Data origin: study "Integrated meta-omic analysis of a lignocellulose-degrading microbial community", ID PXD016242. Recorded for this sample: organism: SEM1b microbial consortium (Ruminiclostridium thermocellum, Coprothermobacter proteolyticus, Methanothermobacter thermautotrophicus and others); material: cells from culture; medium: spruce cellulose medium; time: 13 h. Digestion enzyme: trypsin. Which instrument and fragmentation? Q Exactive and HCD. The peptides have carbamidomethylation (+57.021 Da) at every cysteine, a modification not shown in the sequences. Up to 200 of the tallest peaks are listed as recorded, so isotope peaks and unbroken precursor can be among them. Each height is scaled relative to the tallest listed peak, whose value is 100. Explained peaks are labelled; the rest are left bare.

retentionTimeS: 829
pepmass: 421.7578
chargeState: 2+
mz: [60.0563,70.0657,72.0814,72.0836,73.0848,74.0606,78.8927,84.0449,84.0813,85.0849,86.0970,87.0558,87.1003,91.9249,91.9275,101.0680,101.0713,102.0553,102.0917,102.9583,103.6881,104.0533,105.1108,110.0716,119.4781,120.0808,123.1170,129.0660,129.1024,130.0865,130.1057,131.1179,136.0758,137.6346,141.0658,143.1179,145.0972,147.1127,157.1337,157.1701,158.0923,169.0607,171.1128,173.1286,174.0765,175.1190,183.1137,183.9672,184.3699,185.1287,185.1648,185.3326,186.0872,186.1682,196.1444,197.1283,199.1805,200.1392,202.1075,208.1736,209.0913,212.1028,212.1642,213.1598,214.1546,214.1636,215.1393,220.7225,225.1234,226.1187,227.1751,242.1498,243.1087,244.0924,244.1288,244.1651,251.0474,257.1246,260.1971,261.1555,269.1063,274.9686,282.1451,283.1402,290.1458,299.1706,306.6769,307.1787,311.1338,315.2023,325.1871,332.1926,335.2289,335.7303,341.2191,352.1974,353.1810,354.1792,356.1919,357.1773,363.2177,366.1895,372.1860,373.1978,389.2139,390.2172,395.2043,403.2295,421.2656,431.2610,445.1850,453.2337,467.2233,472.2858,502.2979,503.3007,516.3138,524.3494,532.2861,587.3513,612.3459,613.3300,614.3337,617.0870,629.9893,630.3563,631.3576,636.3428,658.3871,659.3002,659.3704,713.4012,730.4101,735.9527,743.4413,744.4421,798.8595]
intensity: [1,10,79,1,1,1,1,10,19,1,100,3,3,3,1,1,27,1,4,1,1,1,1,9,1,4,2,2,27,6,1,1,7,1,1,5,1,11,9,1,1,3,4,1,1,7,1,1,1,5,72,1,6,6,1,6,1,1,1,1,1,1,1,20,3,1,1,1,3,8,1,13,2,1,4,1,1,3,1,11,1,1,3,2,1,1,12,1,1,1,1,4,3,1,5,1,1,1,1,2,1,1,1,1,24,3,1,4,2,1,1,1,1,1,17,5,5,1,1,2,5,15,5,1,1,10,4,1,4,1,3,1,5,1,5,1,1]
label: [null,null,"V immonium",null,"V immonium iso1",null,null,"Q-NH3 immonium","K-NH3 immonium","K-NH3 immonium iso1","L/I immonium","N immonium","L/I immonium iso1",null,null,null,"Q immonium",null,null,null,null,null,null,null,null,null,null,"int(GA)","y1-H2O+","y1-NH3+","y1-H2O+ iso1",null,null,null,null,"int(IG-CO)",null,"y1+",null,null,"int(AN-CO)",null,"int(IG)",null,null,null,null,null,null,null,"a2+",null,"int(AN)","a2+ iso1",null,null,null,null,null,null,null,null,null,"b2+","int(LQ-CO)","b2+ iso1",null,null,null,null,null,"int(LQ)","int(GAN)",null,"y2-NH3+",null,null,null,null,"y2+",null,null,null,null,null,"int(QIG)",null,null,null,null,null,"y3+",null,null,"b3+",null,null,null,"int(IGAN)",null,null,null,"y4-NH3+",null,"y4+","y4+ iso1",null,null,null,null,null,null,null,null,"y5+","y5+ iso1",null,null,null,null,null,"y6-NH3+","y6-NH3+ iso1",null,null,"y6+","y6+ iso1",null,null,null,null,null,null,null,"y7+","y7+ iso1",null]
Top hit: VLQIGANK, almost certain, 99%
Modifications: none
Monoisotopic mass: 841.5022 Da
Matched intensity: 73%
Bonds covered: 7 of 7
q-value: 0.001
From protein: Flagellin (Cthe_2236, A3DHK9)
Location: 144-151
Taxon: Acetivibrio thermocellus
Precursor neutral mass: 841.501 Da
Order not fixed by the main ion series: none